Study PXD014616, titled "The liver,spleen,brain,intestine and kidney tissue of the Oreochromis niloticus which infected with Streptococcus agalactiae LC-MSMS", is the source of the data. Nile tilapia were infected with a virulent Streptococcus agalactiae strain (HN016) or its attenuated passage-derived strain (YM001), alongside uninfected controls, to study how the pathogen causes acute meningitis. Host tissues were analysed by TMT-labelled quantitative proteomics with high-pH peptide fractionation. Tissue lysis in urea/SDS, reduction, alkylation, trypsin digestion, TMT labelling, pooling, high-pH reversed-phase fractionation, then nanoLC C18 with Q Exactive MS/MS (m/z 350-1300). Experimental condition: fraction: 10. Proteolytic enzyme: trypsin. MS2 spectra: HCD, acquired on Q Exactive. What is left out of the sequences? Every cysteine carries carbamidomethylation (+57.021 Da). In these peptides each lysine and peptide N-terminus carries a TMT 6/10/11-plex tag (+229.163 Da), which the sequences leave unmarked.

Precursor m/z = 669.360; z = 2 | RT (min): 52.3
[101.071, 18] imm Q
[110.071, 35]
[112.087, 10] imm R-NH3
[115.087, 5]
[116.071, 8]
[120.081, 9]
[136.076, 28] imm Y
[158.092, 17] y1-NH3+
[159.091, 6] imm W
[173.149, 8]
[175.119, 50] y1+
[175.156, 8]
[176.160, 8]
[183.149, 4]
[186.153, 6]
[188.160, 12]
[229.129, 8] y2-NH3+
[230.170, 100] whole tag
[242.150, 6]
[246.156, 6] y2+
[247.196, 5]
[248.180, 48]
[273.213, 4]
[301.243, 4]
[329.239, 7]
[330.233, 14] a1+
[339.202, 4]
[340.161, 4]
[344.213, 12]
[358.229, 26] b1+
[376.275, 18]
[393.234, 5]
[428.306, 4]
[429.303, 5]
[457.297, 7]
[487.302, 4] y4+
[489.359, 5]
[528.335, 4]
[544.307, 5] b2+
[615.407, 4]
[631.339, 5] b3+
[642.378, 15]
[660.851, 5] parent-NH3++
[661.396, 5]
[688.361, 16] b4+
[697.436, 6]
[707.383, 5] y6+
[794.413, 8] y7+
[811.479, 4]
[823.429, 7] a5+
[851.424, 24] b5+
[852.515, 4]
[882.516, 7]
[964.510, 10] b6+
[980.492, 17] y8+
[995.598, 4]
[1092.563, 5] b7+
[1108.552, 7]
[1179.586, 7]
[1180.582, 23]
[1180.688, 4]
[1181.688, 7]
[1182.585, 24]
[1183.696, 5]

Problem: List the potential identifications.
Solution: QWSGYLQAR - near certain, 99%

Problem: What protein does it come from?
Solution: Carboxypeptidase (si:ch211-122f10.4, A0A669DDV6), residues 41 to 49.

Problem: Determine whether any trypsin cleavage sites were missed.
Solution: None.